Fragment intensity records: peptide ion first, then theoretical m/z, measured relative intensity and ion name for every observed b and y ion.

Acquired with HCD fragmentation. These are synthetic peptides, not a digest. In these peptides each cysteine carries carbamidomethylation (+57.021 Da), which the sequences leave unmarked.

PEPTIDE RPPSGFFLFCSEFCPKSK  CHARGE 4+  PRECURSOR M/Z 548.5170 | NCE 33
147.113: 12 <y1>
234.145: 18 <y2>
254.161: 3 <b2>
321.672: 10 <b6^2+>
362.240: 5 <y3>
383.699: 6 <y6^2+>
395.206: 17 <b7^2+>
430.527: 6 <y10^3+>
451.748: 20 <b8^2+>
459.293: 63 <y4>
491.737: 19 <y8^2+>
495.267: 37 <b5>
525.282: 4 <b9^2+>
571.752: 56 <y9^2+>
619.323: 22 <y5>
642.336: 96 <b6>
645.286: 57 <y10^2+>
701.828: 16 <y11^2+>
766.392: 38 <y6>
775.363: 7 <y12^2+>
789.404: 100 <b7>
895.434: 20 <y7>
902.488: 37 <b8>
982.466: 69 <y8>
1049.557: 3 <b9>
1142.497: 22 <y9>
1289.565: 5 <y10>

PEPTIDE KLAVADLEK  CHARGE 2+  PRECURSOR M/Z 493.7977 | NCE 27
147.113: 13 <y1>
242.186: 12 <b2>
276.155: 5 <y2>
313.223: 4 <b3>
389.239: 15 <y3>
412.292: 4 <b4>
483.329: 2 <b5>
504.266: 4 <y4>
575.304: 17 <y5>
598.356: 13 <b6>
674.372: 18 <y6>
711.440: 5 <b7>
745.409: 100 <y7>
840.483: 13 <b8>
858.493: 69 <y8>

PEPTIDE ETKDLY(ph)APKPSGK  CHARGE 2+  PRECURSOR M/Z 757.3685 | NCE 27
147.113: 2 <y1>
204.134: 6 <y2>
231.098: 2 <b2>
291.166: 5 <y3>
359.193: 5 <b3>
388.219: 100 <y4>
474.219: 18 <b4>
516.314: 6 <y5>
578.276: 3 <y10^2+>
587.304: 17 <b5>
613.367: 39 <y6>
642.323: 52 <y11^2+>
684.316: 8 <b12^2+>
692.847: 36 <y12^2+>
830.333: 14 <b6>
901.370: 16 <b7>
927.434: 50 <y8>
1040.518: 32 <y9>
1126.518: 20 <b9>
1155.545: 53 <y10>
1283.640: 5 <y11>

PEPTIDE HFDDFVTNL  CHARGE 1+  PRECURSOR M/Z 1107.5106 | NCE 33
246.145: 2 <y2>
285.135: 89 <b2>
347.193: 3 <y3>
400.162: 29 <b3>
515.188: 100 <b4>
662.257: 88 <b5>
761.325: 53 <b6>
862.373: 10 <b7>
976.416: 8 <b8>

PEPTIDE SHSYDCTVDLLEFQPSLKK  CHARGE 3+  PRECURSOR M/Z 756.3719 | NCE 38
147.113: 14 <y1>
225.098: 62 <b2>
275.208: 23 <y2>
312.130: 21 <b3>
388.292: 8 <y3>
426.153: 4 <b7^2+>
475.194: 7 <b4>
475.324: 8 <y4>
475.687: 3 <b8^2+>
572.377: 100 <y5>
590.221: 29 <b5>
700.435: 2 <y6>
750.251: 22 <b6>
847.504: 23 <y7>
851.299: 21 <b7>
950.367: 6 <b8>
976.546: 31 <y8>
1065.394: 57 <b9>
1089.630: 16 <y9>
1178.478: 16 <b10>
1202.714: 3 <y10>
1317.741: 9 <y11>
1420.605: 3 <b12>

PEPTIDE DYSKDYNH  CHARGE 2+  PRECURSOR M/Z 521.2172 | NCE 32
156.077: 100 <y1>
270.120: 27 <y2>
279.098: 37 <b2>
338.656: 10 <y5^2+>
366.130: 9 <b3>
382.172: 44 <y6^2+>
433.183: 23 <y3>
463.704: 36 <y7^2+>
494.225: 10 <b4>
548.210: 58 <y4>
609.251: 27 <b5>
676.305: 32 <y5>
763.337: 95 <y6>
772.315: 12 <b6>
886.358: 10 <b7>

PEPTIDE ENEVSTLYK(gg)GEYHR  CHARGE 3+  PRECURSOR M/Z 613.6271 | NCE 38
175.119: 28 <y1>
244.093: 16 <b2>
312.178: 14 <y2>
331.156: 1 <y5^2+>
373.135: 7 <b3>
452.225: 10 <y6^2+>
475.241: 26 <y3>
533.757: 13 <y7^2+>
590.299: 5 <y8^2+>
604.284: 10 <y4>
640.823: 2 <y9^2+>
661.305: 100 <y5>
684.339: 5 <y10^2+>
903.443: 39 <y6>
1066.506: 35 <y7>
1179.591: 10 <y8>
1280.638: 2 <y9>
1367.670: 4 <y10>

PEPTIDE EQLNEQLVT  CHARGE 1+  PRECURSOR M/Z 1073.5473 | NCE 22
258.108: 3 <b2>
371.193: 4 <b3>
460.277: 7 <y4>
485.235: 17 <b4>
589.319: 3 <y5>
614.278: 17 <b5>
703.362: 4 <y6>
742.337: 28 <b6>
816.446: 6 <y7>
855.421: 70 <b7>
954.489: 100 <b8>